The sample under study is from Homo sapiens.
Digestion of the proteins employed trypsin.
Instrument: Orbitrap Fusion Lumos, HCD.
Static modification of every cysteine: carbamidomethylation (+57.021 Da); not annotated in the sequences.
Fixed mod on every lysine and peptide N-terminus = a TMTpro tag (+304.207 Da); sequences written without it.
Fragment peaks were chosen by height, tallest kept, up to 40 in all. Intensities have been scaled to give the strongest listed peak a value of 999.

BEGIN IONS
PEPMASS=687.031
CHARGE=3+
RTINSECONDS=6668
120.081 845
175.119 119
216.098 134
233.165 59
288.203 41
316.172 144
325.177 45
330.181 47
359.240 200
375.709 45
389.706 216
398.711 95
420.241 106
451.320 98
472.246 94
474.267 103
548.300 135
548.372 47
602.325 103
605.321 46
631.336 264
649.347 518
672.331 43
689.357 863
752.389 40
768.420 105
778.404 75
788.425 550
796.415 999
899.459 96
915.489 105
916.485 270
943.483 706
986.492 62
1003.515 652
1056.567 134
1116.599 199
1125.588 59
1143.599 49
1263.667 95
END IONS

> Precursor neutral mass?
Evaluating 3 × (m/z − 1.00728) gives 2058.071 Da.

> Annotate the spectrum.
175.119,y1
288.203,y2
359.240,y3
474.267,y4
602.325,y5
689.357,y6
788.425,y7
916.485,y8
1003.515,y9
1116.599,y10
1263.667,y11
420.241,b1
548.300,b2
649.347,b3
796.415,b4
943.483,b5
1056.567,b6
1143.599,b7
672.331,y6-NH3
899.459,y8-NH3
986.492,y9-NH3
631.336,b3-H2O
778.404,b4-H2O
1125.588,b7-H2O
768.420,a4
915.489,a5
216.098,internal SQ
120.081,Imm-F

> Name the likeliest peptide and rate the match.
DQTFFLSQVSQDALR (confidence 0.99)

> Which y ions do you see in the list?
y1, y2, y3, y4, y5, y6, y7, y8, y9, y10 and y11.

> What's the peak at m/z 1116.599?
The ion y10 gives the peak at m/z 1116.599; it corresponds to the last 10 residues (LSQVSQDALR), charge 1+.